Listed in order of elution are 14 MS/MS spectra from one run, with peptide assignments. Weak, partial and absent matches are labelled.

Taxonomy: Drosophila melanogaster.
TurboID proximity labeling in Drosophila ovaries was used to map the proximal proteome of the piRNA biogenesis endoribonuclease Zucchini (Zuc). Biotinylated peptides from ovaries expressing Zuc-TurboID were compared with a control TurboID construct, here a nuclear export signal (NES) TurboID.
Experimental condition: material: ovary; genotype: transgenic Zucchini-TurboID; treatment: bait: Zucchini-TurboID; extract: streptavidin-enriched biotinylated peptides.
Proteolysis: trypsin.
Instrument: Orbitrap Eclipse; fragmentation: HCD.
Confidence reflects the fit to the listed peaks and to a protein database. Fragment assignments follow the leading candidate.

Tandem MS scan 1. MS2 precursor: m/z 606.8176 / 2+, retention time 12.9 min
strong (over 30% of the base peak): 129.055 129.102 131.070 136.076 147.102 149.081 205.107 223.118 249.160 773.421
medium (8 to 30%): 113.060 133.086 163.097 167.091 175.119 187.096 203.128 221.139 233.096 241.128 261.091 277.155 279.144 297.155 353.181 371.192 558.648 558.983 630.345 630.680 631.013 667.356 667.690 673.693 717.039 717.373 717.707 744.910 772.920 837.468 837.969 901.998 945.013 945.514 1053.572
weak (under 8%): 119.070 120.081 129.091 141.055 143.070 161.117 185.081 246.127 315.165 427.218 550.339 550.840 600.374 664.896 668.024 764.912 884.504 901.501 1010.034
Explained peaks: nothing assigned
Best candidate: no confident match

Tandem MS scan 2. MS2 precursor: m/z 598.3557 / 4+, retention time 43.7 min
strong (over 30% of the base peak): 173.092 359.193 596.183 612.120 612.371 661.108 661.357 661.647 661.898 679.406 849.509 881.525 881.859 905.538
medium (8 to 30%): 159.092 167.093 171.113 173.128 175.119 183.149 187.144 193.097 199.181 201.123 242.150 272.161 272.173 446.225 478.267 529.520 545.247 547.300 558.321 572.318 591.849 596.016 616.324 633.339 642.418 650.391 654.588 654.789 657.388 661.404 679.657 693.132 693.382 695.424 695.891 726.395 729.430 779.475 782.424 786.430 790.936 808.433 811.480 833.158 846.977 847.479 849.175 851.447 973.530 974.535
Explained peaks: 175.119 [y1], 808.433 [y7], 695.891 [y12^2+], 201.123 [b2], 173.128 [a2]
Best candidate: ISFAKLNLIVKNQLTAKGEFR 30%

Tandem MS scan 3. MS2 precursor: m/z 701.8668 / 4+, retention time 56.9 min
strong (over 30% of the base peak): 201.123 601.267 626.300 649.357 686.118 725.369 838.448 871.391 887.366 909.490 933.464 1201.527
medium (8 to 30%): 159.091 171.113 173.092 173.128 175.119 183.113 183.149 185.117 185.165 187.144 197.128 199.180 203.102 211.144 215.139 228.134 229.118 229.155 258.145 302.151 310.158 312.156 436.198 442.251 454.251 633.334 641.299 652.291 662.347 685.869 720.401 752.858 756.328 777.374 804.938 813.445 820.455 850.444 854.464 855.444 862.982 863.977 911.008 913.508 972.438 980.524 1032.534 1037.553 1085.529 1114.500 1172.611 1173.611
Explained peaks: 871.391 [y7], 436.198 [y7^2+], 972.438 [y8], 1085.529 [y9], 201.123 [b2], 183.113 [b2-18], 312.156 [b3-18], 173.128 [a2]
Best candidate: LSEIGTSSTLRYAVQLLTPAHQMC[Carbamidomethyl]K 60%

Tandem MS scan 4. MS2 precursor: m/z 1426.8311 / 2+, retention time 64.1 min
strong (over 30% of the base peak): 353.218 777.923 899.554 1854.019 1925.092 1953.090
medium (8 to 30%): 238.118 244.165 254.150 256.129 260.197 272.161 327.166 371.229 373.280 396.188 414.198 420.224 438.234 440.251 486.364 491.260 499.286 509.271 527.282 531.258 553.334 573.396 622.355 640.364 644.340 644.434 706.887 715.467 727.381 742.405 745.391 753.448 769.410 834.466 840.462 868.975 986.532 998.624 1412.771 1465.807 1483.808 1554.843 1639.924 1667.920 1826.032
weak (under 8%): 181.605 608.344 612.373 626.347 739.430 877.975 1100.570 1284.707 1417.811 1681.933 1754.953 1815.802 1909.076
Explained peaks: nothing assigned
Best candidate: no peptide assigned

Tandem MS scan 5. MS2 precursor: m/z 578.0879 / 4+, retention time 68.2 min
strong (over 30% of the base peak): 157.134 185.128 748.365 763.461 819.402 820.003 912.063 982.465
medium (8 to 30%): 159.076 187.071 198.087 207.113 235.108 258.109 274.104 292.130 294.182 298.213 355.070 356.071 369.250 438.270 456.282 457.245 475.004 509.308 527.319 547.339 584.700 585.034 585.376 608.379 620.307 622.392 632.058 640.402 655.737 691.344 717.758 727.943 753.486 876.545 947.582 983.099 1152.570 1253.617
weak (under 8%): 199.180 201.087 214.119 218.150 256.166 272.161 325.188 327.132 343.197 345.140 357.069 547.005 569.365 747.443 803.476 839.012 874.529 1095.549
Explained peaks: 218.150 [y2], 585.376 [y11^2+], 727.943 [y14^2+], 763.461 [y15^2+], 509.308 [y15^3+], 820.003 [y16^2+], 547.005 [y16^3+], 876.545 [y17^2+], 584.700 [y17^3+], 912.063 [y18^2+], 608.379 [y18^3+], 947.582 [y19^2+], 632.058 [y19^3+], 983.099 [y20^2+], 655.737 [y20^3+], 717.758 [y22^3+], 159.076 [b2], 345.140 [b4], 198.087 [b3-18], 327.132 [b4-18], 214.119 [int(AAA)], 256.166 [int(AAI)], 258.109 [int(GEA)], 274.104 [int(SGE)], 298.213 [int(AII)], 369.250 [int(AAII)], 547.339 [y16^3+ M+1], 585.034 [y17^3+ M+1]
Best candidate: ASGEAAAIIAVADARARSLLAIAK 90%
Chemical formula: C100H177N31O31
Cleavages seen: 10 of 23
Stretches of unproven order: A1-S2, G3-E4, V11-D13, A14-I22, A23-K24

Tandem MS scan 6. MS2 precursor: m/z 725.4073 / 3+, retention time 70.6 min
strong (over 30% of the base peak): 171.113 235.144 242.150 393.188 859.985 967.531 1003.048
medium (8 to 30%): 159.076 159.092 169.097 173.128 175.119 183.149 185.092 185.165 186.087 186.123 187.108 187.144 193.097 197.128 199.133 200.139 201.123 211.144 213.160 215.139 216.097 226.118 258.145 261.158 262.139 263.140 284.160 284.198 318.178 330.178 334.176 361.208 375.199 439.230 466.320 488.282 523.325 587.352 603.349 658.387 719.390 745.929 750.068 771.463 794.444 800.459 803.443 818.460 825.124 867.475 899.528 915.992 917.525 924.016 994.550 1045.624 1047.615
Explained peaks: nothing assigned
Best candidate: no confident match
Several fragments fit a peptide of similar m/z: AVASQLDANFLKVVSSAIVDK (3+), giving 171.113 [b2], 242.150 [b3], 262.139 [y2], 361.208 [y3], 719.390 [y7], 818.460 [y8], 917.525 [y9], 1045.624 [y10]

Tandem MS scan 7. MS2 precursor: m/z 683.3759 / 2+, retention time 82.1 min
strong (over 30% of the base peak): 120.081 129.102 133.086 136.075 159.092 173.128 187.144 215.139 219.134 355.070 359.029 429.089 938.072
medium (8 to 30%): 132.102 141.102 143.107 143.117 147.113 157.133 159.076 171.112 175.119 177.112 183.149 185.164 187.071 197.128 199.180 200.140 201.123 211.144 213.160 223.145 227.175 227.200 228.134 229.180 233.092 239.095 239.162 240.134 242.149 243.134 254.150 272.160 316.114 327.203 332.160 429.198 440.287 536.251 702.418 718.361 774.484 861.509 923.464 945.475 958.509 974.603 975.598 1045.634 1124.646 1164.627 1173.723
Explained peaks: nothing assigned
Best candidate: unidentified

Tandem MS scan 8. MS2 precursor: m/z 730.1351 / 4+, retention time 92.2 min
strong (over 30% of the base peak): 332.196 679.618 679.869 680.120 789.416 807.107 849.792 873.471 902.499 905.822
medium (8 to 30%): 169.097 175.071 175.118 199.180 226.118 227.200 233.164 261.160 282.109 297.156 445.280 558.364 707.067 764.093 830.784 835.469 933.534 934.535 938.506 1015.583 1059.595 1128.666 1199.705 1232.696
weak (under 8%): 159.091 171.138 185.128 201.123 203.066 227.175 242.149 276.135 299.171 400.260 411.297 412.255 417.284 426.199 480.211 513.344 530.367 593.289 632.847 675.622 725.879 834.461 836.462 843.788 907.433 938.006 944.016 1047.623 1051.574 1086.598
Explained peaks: 175.118 [y1], 1059.595 [y17^2+], 764.093 [y19^3+], 807.107 [y20^3+], 830.784 [y21^3+], 849.792 [y22^3+], 873.471 [y23^3+], 905.822 [y24^3+], 679.618 [y24^4+], 203.066 [b2], 944.016 [y15-17^2+], 1086.598 [y18-17^2+], 282.109 [b3-18], 175.071 [a2], 725.879 [precursor-17^4+], 226.118 [int(PAG)], 297.156 [int(PAGA)], 426.199 [int(PAGAE)], 159.091 [imm. W], 679.869 [y24^4+ M+1], 680.120 [y24^4+ M+2]
Best candidate: DSPAGAETATLELLRESWTGLFQRLR 90%
Chemical formula: C128H205N37O41
Cleavages seen: 8 of 25
Stretches of unproven order: D1-S2, T8-A9, T10-L25
Probable second peptide in the scan: LFALLLPVLSDMK (2+), giving 261.160 [b2], 332.196 [b3], 445.280 [b4], 480.211 [y4], 558.364 [b5], 789.416 [y7], 902.499 [y8], 1015.583 [y9], 1128.666 [y10], 1199.705 [y11]

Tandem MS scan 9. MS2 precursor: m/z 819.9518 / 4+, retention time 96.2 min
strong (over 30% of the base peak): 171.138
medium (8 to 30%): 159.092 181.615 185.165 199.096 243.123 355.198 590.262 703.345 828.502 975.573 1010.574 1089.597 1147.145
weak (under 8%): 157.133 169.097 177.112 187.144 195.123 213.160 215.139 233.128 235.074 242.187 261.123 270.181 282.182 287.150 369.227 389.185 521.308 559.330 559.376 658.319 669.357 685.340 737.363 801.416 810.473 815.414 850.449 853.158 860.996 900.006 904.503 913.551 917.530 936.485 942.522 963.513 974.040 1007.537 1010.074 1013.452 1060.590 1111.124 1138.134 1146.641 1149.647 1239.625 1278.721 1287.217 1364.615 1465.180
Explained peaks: nothing assigned
Best candidate: none found

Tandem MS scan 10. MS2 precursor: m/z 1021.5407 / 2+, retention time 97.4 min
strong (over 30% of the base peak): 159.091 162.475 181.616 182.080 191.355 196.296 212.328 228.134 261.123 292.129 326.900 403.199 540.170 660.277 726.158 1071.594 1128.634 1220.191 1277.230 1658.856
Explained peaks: nothing assigned
Best candidate: unidentified

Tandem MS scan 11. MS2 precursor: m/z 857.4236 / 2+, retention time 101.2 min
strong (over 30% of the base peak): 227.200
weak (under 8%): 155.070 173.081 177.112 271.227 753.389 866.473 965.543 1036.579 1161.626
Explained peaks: nothing assigned
Best candidate: no confident match

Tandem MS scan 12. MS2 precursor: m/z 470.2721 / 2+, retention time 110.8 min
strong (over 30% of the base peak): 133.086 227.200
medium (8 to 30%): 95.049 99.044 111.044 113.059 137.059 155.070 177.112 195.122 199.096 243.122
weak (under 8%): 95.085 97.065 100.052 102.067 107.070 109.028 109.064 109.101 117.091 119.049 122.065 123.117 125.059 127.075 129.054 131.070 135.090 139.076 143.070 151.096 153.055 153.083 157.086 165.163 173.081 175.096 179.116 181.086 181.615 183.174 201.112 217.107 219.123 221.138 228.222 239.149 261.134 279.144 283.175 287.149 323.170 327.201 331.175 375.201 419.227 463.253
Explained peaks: nothing assigned
Best candidate: no peptide assigned

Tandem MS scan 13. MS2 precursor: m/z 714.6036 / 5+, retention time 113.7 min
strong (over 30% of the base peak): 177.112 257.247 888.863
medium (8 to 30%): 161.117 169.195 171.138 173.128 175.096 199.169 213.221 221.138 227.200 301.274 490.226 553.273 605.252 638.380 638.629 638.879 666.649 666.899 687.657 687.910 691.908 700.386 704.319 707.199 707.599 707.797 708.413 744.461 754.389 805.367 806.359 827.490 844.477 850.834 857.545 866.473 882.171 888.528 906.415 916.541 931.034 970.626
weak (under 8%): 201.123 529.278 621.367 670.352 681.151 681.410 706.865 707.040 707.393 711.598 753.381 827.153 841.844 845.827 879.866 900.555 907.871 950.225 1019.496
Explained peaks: nothing assigned
Best candidate: unidentified

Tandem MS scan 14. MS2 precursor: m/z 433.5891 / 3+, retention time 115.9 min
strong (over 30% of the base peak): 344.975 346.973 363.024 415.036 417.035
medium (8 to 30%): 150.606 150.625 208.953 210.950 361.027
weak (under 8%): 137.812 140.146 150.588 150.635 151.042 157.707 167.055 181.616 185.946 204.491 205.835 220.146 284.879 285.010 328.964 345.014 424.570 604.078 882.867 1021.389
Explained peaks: nothing assigned
Best candidate: unassigned